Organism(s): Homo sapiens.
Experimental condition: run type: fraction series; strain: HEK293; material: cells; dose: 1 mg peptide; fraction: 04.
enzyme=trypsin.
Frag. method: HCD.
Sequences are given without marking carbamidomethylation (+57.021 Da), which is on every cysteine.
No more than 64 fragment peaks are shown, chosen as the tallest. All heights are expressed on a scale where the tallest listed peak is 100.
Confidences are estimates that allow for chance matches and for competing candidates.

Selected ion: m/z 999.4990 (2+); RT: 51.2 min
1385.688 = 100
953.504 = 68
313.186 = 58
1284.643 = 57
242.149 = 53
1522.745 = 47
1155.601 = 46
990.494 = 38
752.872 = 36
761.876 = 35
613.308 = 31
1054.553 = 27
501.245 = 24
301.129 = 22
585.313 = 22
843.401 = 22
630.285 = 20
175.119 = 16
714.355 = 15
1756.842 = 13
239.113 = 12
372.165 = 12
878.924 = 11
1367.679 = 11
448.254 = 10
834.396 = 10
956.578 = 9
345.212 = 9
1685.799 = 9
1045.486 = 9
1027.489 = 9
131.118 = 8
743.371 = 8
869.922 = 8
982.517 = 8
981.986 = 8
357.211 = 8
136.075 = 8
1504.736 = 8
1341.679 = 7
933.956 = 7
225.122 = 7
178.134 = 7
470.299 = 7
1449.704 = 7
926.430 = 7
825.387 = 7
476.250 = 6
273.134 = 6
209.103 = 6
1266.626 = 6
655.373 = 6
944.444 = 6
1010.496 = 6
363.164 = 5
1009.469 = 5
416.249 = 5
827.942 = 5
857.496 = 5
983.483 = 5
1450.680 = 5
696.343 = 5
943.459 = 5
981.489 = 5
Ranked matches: {"LQAYHTQ[+0.9840]TTPLIEYYR": "very high, 99%"}
Modifications: deamidation on Q7
Molecular formula: C92H136N22O28
Calculated monoisotopic mass: 1996.9894 Da
Precursor mass error: -3.0 ppm
Share of listed intensity explained: 87%
Bonds covered: 12 of 15
Source protein: Adenylate kinase 2, mitochondrial (AK2, P54819)
Position in protein: 187-202
Assignments:
136.075  immonium Y
175.119  y(1)
225.122  b(2)-17
239.113  internal HT
242.149  b(2)
273.134  internal YH-28
301.129  internal YH
313.186  b(3)
363.164  internal QAY
372.165  internal AYH
448.254  a(4)
476.250  b(4)
501.245  y(3)
585.313  a(5)
613.308  b(5)
630.285  y(4)
696.343  b(6)-18
714.355  b(6)
743.371  y(5)
752.872  y(12)-18^2+
761.876  y(12)^2+
825.387  b(7)-18
834.396  y(13)-18^2+
843.401  b(7)
869.922  y(14)-18^2+
878.924  y(14)^2+
926.430  b(8)-18
933.956  y(15)-18^2+
944.444  b(8)
953.504  y(7)
990.494  parent-18^2+
1027.489  b(9)-18
1045.486  b(9)
1054.553  y(8)
1155.601  y(9)
1266.626  y(10)-18
1284.643  y(10)
1367.679  y(11)-18
1385.688  y(11)
1504.736  y(12)-18
1522.745  y(12)
1685.799  y(13)
1756.842  y(14)